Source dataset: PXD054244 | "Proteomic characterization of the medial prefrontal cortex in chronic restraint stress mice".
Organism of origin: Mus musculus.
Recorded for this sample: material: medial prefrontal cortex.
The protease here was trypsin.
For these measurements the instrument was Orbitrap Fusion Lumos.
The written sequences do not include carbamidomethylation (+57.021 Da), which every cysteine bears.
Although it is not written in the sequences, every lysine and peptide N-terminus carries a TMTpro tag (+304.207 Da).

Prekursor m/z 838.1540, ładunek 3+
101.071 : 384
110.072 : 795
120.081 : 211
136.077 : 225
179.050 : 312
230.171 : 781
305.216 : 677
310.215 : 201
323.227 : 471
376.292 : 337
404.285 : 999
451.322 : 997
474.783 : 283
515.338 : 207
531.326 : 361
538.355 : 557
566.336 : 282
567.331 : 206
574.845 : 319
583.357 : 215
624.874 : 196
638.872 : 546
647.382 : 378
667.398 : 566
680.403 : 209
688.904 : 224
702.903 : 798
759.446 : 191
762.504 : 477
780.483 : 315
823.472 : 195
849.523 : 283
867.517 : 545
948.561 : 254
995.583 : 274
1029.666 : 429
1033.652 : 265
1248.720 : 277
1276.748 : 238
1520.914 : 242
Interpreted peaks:
451.32 → y_1
702.90 → b_10 2+
305.22 → intact tag
667.40 → y_3
538.36 → y_2
638.87 → b_9 2+
867.52 → y_5
101.07 → immonium Q
531.33 → b_7 2+
574.85 → b_8 2+
780.48 → y_4
474.78 → b_6 2+
566.34 → b_8-NH3 2+
995.58 → y_6
948.56 → b_6
1276.75 → b_9
120.08 → immonium F
823.47 → b_12 2+
759.45 → b_11 2+
Proposed peptide: RPTAAFISQQLQSLESK - 99%
Chemical formula: C99[13C]14H188N26[15N]4O33 | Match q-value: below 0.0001 | Measured neutral mass: 2511.440 Da